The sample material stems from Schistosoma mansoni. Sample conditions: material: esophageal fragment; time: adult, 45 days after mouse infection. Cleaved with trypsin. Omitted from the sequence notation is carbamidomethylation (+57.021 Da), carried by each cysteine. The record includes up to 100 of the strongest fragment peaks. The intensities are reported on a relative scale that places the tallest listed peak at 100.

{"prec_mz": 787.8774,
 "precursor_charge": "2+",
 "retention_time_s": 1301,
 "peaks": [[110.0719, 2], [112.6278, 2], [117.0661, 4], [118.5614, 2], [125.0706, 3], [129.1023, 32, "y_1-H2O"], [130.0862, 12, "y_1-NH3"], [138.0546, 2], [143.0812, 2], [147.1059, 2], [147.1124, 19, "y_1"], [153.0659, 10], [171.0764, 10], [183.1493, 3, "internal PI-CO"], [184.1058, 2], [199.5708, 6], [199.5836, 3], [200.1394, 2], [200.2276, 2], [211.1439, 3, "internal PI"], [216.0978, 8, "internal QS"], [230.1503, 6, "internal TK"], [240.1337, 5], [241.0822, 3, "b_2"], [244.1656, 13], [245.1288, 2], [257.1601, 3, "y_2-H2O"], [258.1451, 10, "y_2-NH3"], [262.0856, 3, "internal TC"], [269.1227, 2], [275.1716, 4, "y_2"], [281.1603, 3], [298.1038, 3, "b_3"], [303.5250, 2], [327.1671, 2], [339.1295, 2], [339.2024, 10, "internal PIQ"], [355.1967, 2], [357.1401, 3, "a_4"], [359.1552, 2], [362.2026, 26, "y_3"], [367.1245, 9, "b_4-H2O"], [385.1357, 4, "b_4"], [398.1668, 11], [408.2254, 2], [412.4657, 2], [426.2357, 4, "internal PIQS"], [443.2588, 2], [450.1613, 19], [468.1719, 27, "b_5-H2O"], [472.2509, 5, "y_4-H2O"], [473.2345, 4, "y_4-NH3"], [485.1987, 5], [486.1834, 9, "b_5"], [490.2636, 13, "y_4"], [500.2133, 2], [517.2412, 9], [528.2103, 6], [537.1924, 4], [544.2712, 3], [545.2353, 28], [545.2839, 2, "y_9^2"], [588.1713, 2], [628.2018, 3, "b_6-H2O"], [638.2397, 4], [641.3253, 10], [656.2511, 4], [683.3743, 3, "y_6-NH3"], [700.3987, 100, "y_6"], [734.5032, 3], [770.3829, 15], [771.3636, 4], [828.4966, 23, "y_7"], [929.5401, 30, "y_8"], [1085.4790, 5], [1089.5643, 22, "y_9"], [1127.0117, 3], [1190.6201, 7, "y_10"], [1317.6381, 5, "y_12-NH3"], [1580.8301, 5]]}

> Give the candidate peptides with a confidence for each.
- [Gln->pyro-Glu]-QEGSTCTKPIQSQK: 99%

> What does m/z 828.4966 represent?
The peak at m/z 828.4966 is assigned to y_7, which represents the last 7 residues (KPIQSQK), charge 1+.

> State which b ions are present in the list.
b2, b3, b4 and b5.